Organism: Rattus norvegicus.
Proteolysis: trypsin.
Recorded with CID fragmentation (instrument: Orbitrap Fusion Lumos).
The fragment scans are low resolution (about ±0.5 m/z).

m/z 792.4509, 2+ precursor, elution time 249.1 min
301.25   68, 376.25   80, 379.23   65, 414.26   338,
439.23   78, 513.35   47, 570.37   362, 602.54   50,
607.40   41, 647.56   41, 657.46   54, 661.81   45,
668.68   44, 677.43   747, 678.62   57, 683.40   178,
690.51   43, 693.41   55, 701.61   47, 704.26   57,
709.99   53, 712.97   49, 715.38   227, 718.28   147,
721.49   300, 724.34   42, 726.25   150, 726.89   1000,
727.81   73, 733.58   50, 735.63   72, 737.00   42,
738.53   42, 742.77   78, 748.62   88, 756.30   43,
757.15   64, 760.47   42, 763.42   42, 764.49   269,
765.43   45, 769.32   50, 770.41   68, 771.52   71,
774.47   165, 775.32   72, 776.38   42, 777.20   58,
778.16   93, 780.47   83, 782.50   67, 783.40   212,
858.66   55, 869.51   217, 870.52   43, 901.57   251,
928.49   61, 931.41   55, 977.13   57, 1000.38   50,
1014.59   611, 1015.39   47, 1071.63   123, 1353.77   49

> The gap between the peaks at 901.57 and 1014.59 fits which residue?
The two peaks differ by 113.02; this matches leucine or isoleucine (L/I), residue mass 113.08.

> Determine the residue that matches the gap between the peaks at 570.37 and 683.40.
A residue mass of 113.08, that of leucine or isoleucine (L/I), matches the observed gap of 113.03.

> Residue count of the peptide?
The peptide has 13 residues.

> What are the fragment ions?
513.35 is y5; 570.37 is y6; 683.40 is y7; 715.38 is b5; 783.40 is precursor-H2O^2; 869.51 is y8; 870.52 is y8 iso1; 901.57 is b6; 1014.59 is b7; 1015.39 is b7 iso1; 1071.63 is b8; 1353.77 is b11

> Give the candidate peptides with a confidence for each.
(+229.16)-LDGSIWLGPNAVL
Conf.: 0.99